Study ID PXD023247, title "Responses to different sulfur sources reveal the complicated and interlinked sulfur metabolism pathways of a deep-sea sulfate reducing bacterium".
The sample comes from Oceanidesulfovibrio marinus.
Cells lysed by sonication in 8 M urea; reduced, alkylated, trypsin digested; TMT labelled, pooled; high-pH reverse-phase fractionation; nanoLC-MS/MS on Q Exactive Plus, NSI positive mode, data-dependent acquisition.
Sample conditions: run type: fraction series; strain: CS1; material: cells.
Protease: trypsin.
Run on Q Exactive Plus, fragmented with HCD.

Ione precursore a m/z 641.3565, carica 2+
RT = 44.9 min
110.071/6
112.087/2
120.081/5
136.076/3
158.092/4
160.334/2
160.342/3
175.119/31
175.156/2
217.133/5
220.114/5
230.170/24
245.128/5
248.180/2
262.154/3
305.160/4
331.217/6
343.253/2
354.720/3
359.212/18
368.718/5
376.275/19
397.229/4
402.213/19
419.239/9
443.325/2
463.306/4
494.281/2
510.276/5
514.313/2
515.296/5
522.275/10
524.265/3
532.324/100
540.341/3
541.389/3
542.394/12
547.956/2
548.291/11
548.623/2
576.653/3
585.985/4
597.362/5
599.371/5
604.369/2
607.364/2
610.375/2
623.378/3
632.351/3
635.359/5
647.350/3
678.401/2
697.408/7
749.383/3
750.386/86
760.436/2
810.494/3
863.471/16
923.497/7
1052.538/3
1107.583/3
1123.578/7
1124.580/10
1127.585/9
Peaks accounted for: y1 (175.119), y3 (419.239), y4 (532.324), y5 (647.350), y6 (760.436), y7 (923.497), b1 (359.212), b2 (522.275), b3 (635.359), b4 (750.386), b5 (863.471), b7 (1107.583), y1-NH3 (158.092), y2-NH3 (305.160), y3-NH3 (402.213), y4-H2O (514.313), y4-NH3 (515.296), a1 (331.217), a2 (494.281), a3 (607.364), parent-H2O++ (632.351), internal-PF-CO (217.133), internal-PF (245.128), immonium R-NH3 (112.087), immonium F (120.081), immonium Y (136.076), whole tag (230.170)
Leading candidate: [+229.1629]-EYIDLPFR (prob. 99%)
Elemental formula: C58[13C]4H93N12[15N]O16
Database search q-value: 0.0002
Residues the ladder does not order: P6-F7